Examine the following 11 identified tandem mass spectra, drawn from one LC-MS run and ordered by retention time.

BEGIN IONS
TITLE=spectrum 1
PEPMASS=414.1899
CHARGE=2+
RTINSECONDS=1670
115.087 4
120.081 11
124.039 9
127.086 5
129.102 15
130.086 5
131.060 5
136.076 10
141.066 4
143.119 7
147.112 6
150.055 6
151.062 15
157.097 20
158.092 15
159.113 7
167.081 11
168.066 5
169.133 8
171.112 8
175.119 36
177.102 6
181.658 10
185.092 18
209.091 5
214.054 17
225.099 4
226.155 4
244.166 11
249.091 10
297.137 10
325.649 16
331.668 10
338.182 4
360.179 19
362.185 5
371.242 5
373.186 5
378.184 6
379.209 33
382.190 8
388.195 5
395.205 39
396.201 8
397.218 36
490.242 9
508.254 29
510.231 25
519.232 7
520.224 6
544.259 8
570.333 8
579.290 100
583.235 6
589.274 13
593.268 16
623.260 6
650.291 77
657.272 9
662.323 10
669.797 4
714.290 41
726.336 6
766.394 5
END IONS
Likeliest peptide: TM(ox)AEGFR, very strong
Molecular formula: C34H54N10O12S
Matched intensity: 32%
Identified fragments: 579.290 is y5, 175.119 is y1, 379.209 is y3, 508.254 is y4, 185.092 is b2-64, 158.092 is y1-17, 120.081 is imm. F, 662.323 is y6-64, 249.091 is b2, 490.242 is y4-18, 382.190 is p-64(2+), 362.185 is y3-17

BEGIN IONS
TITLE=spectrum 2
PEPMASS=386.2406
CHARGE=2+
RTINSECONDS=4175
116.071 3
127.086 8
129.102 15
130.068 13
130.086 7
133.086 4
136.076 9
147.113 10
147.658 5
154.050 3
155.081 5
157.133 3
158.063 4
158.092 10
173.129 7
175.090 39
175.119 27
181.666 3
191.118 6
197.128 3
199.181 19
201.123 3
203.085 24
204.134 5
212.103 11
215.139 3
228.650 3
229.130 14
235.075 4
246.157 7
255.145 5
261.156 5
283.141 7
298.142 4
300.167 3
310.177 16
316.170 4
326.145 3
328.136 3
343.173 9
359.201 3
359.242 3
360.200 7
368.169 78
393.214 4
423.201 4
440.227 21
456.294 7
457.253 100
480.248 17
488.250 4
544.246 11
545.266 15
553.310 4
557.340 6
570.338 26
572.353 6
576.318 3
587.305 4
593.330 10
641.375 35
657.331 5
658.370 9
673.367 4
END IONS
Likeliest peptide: ITTPIAR, strong
Molecular formula: C34H62N10O10
Matched intensity: 12%
Identified fragments: 175.119 is y1, 229.130 is y2-17, 158.092 is y1-17, 246.157 is y2, 456.294 is y4, 557.340 is y5, 197.128 is b2-18, 215.139 is b2, 359.242 is y3, 228.650 is y4(2+)
Probable second peptide in the scan: MALPNAR (2+), giving 203.085 is b2, 316.170 is b3, 360.200 is y3, 457.253 is y4, 570.338 is y5, 641.375 is y6

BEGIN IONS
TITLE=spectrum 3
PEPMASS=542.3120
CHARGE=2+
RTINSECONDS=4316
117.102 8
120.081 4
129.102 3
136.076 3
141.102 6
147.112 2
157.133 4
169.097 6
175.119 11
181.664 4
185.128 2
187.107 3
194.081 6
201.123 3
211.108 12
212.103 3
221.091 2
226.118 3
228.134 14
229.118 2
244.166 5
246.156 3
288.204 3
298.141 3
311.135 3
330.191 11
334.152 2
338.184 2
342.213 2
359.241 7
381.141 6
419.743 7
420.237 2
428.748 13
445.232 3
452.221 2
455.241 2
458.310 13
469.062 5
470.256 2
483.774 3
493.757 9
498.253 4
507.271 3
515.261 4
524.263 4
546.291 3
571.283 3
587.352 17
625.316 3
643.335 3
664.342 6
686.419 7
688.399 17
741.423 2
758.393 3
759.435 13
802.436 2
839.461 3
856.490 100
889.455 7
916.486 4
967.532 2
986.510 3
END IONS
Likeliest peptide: VQPATEVIAR, very strong
Molecular formula: C47H82N14O15
Matched intensity: 63%
Identified fragments: 856.490 is y8, 587.352 is y5, 688.399 is y6, 228.134 is b2, 428.748 is y8(2+), 458.310 is y4, 759.435 is y7, 211.108 is b2-17, 175.119 is y1, 419.743 is y8-18(2+), 359.241 is y3, 169.097 is internal PA, 141.102 is internal PA-28, 157.133 is internal IA-28, 498.253 is internal PATEV, 483.774 is y9-18(2+), 226.118 is internal QP, 201.123 is internal EV-28, 246.156 is y2, 839.461 is y8-17, 229.118 is internal EV, 420.237 is y8-17(2+), 185.128 is internal IA, 342.213 is y3-17, 741.423 is y7-18

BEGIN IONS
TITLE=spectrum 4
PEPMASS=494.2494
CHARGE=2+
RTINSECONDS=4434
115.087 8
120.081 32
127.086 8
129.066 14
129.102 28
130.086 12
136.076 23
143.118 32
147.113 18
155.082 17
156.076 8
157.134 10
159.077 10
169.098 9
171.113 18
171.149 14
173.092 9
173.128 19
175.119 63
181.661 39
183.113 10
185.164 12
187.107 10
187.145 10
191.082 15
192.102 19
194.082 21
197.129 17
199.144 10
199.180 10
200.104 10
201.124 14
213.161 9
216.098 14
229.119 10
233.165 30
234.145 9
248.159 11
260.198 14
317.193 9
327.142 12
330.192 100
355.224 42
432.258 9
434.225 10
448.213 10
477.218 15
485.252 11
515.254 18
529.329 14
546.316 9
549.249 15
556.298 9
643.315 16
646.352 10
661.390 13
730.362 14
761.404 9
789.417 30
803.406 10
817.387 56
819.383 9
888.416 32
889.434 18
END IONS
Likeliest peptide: VASSSAYFR, very strong
Molecular formula: C44H66N12O14
Matched intensity: 27%
Identified fragments: 175.119 is y1, 817.387 is y7, 120.081 is imm. F, 143.118 is a2, 888.416 is y8, 136.076 is imm. Y, 171.113 is b2, 643.315 is y5, 730.362 is y6, 485.252 is y3, 556.298 is y4

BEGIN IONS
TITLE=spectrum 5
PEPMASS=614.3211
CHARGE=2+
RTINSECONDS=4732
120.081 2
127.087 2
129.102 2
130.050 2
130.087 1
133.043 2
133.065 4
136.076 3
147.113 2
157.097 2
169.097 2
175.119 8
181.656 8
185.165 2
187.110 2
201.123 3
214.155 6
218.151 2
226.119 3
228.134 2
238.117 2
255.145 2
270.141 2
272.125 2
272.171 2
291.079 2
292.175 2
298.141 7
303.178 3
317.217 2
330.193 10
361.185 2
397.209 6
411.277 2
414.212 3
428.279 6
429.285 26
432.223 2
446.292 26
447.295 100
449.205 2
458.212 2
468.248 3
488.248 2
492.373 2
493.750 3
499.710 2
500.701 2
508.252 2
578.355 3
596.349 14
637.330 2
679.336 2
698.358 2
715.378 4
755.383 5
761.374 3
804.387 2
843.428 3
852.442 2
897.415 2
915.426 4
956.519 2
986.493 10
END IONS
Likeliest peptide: DGVLQQVDTPR, strong
Molecular formula: C51H86N16O19
Matched intensity: 8%
Identified fragments: 175.119 is y1, 715.378 is y6, 843.428 is y7, 956.519 is y8, 488.248 is y4, 272.171 is y2, 698.358 is y6-17, 272.125 is b3, 255.145 is y2-17

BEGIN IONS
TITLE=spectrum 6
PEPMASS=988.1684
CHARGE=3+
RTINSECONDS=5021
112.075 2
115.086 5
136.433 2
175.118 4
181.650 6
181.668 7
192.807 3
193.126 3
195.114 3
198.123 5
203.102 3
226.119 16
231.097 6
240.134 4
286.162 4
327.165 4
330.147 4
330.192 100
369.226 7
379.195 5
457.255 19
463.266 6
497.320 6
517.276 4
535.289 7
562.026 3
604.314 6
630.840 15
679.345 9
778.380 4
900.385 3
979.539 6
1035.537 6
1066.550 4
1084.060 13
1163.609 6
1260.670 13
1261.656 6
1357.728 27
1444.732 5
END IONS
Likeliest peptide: TETPQPAAPPPSAATTSPPPSPQQEKPPR, strong
Molecular formula: C129H204N36O44
Matched intensity: 39%
Identified fragments: 1357.728 is y12, 630.840 is y11(2+), 1084.060 is y21(2+), 1260.670 is y11, 369.226 is y3, 1163.609 is y10, 979.539 is y8, 497.320 is y4, 231.097 is b2, 1035.537 is y20(2+), 379.195 is internal PPPS, 1444.732 is y13, 327.165 is internal TPQ, 778.380 is b8-18, 175.118 is y1, 1066.550 is y9, 240.134 is internal PAA, 203.102 is a2

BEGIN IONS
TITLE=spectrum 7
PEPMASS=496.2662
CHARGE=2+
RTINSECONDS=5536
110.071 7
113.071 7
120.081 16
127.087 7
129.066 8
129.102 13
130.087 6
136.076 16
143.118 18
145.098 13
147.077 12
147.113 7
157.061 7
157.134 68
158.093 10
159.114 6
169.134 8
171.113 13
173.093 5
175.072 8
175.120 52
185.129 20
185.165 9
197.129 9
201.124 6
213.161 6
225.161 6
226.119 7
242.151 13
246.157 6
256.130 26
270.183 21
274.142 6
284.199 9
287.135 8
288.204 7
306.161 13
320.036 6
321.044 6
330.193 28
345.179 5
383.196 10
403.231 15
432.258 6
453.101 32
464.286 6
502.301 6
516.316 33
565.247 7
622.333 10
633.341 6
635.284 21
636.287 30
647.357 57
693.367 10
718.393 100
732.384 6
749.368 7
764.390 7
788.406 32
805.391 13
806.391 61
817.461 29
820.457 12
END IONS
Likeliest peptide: SSVAMLVER, very strong
Molecular formula: C41H74N12O14S
Matched intensity: 35%
Identified fragments: 718.393 is y6, 647.357 is y5, 175.120 is y1, 516.316 is y4, 817.461 is y7, 256.130 is b3-18, 403.231 is y3, 147.077 is a2, 158.093 is y1-17, 175.072 is b2, 287.135 is y2-17, 157.061 is b2-18, 274.142 is b3, 345.179 is b4

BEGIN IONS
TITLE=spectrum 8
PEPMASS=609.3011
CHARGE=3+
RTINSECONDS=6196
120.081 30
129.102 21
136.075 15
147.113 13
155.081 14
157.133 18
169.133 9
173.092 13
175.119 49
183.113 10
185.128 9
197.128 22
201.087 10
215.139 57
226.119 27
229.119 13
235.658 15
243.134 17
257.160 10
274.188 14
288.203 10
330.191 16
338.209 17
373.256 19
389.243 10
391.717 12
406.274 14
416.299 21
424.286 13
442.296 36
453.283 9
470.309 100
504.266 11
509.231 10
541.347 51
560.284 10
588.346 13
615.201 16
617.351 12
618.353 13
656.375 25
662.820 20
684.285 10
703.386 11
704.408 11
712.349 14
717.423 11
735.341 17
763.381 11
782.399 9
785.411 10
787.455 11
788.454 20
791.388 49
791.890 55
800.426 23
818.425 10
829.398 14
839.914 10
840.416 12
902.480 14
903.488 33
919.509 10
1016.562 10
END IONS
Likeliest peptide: FPGTVTYYDRPEQPR, strong
Molecular formula: C83H120N22O25
Matched intensity: 22%
Identified fragments: 791.890 is y13(2+) iso1, 791.388 is y13(2+), 175.119 is y1, 120.081 is imm. F, 662.820 is y10(2+), 136.075 is imm. Y, 712.349 is y11(2+), 840.416 is y14(2+) iso1, 391.717 is y6(2+), 839.914 is y14(2+)
Probable second peptide in the scan: EAIDAVLDLEK (2+), giving 147.113 is y1, 201.087 is b2, 389.243 is y3, 504.266 is y4, 617.351 is y5, 787.455 is y7, 902.480 is y8

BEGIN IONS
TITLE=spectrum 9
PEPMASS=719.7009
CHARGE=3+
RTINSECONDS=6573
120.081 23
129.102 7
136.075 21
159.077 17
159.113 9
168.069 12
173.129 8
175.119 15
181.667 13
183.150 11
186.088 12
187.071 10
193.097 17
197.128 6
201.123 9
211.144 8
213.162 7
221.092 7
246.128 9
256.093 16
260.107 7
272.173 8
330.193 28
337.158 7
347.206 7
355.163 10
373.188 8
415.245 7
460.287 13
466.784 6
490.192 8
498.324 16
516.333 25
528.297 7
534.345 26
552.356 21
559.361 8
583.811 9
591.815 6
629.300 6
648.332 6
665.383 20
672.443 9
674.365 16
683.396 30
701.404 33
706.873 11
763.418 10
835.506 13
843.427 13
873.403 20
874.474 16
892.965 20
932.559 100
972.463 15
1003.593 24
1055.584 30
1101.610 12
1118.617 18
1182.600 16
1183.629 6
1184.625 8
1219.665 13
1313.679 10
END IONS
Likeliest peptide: DASVVC(cam)IVEEPKDIQAVER, very strong
Molecular formula: C91H153N25O33S
Matched intensity: 21%
Identified fragments: 1055.584 is y9, 892.965 is y15(2+), 159.077 is a2, 256.093 is b3-18, 175.119 is y1, 843.427 is y14(2+), 706.873 is y12(2+), 355.163 is b4-18, 187.071 is b2, 1313.679 is y11, 763.418 is y13(2+), 583.811 is y10-18(2+), 373.188 is internal VC(cam)I, 1184.625 is y10, 528.297 is y9(2+), 648.332 is y11-18(2+)
Probable second peptide in the scan: GYTDAPYLVLATR (2+), giving 221.092 is b2, 347.206 is y3, 460.287 is y4, 672.443 is y6, 835.506 is y7, 932.559 is y8, 1003.593 is y9, 1118.617 is y10, 1219.665 is y11

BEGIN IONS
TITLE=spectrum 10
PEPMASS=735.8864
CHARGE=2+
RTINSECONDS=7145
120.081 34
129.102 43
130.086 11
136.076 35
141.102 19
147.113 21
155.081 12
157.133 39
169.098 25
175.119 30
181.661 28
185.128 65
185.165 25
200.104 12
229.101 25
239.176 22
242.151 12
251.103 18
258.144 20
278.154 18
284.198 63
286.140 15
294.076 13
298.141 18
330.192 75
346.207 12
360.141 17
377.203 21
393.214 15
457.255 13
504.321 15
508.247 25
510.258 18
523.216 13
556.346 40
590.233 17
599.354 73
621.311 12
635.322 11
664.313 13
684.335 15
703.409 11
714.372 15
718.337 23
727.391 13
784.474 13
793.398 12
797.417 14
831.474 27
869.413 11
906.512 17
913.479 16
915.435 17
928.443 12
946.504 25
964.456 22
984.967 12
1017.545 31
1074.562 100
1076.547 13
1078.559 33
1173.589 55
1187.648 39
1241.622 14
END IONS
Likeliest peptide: KTYPYFDPIAQK, strong
Molecular formula: C71H103N15O19
Matched intensity: 19%
Identified fragments: 129.102 is y1-18, 556.346 is y5, 136.076 is imm. Y, 120.081 is imm. F, 1078.559 is y9, 147.113 is y1, 258.144 is y2-17, 393.214 is b3, 1241.622 is y10, 621.311 is y10(2+), 346.207 is y3, 635.322 is b5-18, 130.086 is y1-17
Probable second peptide in the scan: IAVIGADGAAQLLMK (2+), giving 185.128 is b2, 278.154 is y2, 284.198 is b3, 504.321 is y4, 831.474 is y8, 946.504 is y9, 1017.545 is y10, 1074.562 is y11, 1187.648 is y12

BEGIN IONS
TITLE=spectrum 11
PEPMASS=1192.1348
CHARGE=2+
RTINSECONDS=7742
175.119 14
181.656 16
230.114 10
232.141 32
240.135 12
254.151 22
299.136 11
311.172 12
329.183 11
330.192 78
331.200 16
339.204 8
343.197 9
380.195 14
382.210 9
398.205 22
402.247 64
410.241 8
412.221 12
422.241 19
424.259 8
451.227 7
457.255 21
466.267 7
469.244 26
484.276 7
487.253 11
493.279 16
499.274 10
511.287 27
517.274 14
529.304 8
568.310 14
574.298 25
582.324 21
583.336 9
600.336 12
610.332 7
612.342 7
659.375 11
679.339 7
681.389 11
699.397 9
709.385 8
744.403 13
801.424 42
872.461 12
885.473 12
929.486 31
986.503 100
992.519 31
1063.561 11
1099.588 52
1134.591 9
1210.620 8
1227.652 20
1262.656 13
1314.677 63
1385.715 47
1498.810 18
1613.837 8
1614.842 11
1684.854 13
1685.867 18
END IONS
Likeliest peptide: LSAASVAVADLASQLGGAGGLGDAVGR, very strong
Molecular formula: C100H171N31O36
Matched intensity: 63%
Identified fragments: 986.503 is y12, 402.247 is y4, 1314.677 is y15, 1099.588 is y13, 1385.715 is y16, 801.424 is y9, 232.141 is y2, 929.486 is y11, 511.287 is b6-18, 574.298 is y6, 254.151 is b3-18, 582.324 is b7-18, 1227.652 is y14, 1685.867 is y19 iso1, 1498.810 is y17, 175.119 is y1, 517.274 is y5, 1684.854 is y19, 744.403 is y8, 600.336 is b7, 412.221 is b5-18, 885.473 is b10, 311.172 is internal SQL-18, 872.461 is y10, 329.183 is internal SQL, 681.389 is b8-18, 1614.842 is y18 iso1, 230.114 is internal SAA, 343.197 is b4, 699.397 is b8, 1613.837 is y18, 1210.620 is y14-17, 529.304 is b6

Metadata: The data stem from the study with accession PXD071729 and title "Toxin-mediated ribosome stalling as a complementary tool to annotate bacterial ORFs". The biological source of the sample is Mycobacterium tuberculosis H37Rv. Digestion was done with trypsin. Spectra were acquired on Orbitrap Eclipse.